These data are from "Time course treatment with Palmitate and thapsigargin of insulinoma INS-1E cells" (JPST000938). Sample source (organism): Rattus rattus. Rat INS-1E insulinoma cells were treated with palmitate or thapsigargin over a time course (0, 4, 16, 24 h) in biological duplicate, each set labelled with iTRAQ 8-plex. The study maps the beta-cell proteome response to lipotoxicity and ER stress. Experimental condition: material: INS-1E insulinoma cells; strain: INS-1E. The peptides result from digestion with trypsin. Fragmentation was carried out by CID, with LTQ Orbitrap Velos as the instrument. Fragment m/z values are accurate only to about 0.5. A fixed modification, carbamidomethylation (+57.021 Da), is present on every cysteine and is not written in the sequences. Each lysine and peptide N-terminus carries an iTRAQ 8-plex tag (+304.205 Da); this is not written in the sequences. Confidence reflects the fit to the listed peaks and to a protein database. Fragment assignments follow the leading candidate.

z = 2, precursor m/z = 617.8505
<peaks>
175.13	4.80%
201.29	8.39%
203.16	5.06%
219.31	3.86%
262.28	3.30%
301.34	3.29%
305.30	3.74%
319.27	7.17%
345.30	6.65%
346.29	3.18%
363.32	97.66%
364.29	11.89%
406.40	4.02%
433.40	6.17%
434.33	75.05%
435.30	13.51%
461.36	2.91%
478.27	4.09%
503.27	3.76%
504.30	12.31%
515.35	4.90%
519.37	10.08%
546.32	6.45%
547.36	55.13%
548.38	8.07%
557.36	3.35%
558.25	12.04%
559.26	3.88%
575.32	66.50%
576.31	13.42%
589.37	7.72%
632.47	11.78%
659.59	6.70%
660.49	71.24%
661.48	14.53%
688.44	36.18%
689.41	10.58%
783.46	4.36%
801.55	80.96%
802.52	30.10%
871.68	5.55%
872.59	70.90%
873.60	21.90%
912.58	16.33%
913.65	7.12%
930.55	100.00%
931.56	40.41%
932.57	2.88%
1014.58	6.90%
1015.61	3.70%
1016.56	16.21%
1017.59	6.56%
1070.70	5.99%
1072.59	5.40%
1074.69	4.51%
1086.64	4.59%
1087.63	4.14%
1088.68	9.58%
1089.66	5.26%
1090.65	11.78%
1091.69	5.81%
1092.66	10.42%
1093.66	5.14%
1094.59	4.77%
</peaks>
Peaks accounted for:
y1 +R: 175.13
y2 +S: 262.28
y3 +T: 363.32
y4 +D: 478.27
y5 +P: 575.32
y6 +L: 688.44
y7 +L: 801.55
b1 +E: 434.33
b2 +L: 547.36
b3 +L: 660.49
b5 +PD: 872.59
y3-H2O: 345.30
y4-NH3: 461.36
y5-H2O: 557.36
y5-NH3: 558.25
y7-H2O: 783.46
a1: 406.40
a2: 519.37
a3: 632.47
y3 iso1: 364.29
b1 iso1: 435.30
b2 iso1: 548.38
y5-NH3 iso1: 559.26
y5 iso1: 576.31
b3 iso1: 661.48
y6 iso1: 689.41
y7 iso1: 802.52
b5 iso1: 873.60
Best hit: ELLPDTSR
Assignment confidence: secure
Modifications: only the fixed ones | Monoisotopic mass: 1233.6872 Da | Mass error: -0.6 ppm | Cleavages seen: 7 of 7 | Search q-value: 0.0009 | From protein: Nuclear cap-binding protein subunit 3 (Ncbp3, D3ZXL5) | Position in protein: 58-65 | Observed mass: 1233.686 Da | Order not fixed by the main ion series: none